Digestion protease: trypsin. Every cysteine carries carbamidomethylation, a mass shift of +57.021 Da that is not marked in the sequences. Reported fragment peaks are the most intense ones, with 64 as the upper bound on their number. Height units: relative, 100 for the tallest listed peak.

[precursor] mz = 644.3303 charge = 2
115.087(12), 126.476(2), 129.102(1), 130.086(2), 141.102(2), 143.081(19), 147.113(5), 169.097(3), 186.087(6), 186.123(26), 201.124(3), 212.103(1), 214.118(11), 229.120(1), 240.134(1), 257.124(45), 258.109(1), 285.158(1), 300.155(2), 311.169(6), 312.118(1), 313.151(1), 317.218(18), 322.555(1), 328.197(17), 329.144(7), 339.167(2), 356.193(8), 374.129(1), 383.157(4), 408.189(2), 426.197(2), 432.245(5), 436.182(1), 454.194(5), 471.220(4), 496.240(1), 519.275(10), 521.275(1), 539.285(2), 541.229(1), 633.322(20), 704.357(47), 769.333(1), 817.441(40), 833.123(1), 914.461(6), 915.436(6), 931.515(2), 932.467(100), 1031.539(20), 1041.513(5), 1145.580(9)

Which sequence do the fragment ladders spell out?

For precursor m/z 644.3303 and charge 2+: neutral mass 1286.646 Da.

With water plus a proton (19.018) as the starting point, the y ladder from the C-terminus reads:
y1 147.113: +128.095 = K
y3 317.218: +170.105 = a mass that would fit A + V, or G + L/I
y4 432.245: +115.027 = D
y5 519.275: +87.030 = S
y6 633.322: +114.047 = N
y7 704.357: +71.035 = A
y8 817.441: +113.084 = L/I
y9 932.467: +115.026 = D
y10 1031.539: +99.072 = V
y11 1145.580: +114.041 = N
Between the last y ion and the whole peptide (MH+): 142.07 = a mass that would fit A + A

b-ion ladder, read starting at the N-terminus, from a single proton (1.007):
b2 143.081: +142.074 = a mass that would fit A + A
b3 257.124: +114.043 = N
b4 356.193: +99.069 = V
b5 471.220: +115.027 = D

These singly charged ions give only part of the sequence: [142.074 Da]NVDLANSD[170.105 Da]K. L is written for L/I.

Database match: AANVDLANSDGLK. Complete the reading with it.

AA weighs 142.074, for the gap of 142.074.
GL weighs 170.106, for the gap of 170.105.
Its calculated mass is 1286.647 Da, and the precursor gives 1286.646.

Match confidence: firm
Peaks accounted for: 115.087 (a2), 129.102 (y1-H2O), 130.086 (y1-NH3), 143.081 (b2), 147.113 (y1), 186.087 (int(AN)), 186.123 (int(NV-CO)), 201.124 (int(DL-CO)), 214.118 (int(NV)), 229.120 (int(DL)), 257.124 (b3), 285.158 (int(ANV)), 300.155 (int(DLA)), 317.218 (y3), 328.197 (a4), 329.144 (int(NVD)), 339.167 (b4-NH3), 356.193 (b4), 374.129 (int(NSDG)), 432.245 (y4), 454.194 (b5-NH3), 471.220 (b5), 519.275 (y5), 633.322 (y6), 704.357 (y7), 817.441 (y8), 914.461 (y9-H2O), 915.436 (y9-NH3), 932.467 (y9), 1031.539 (y10), 1145.580 (y11)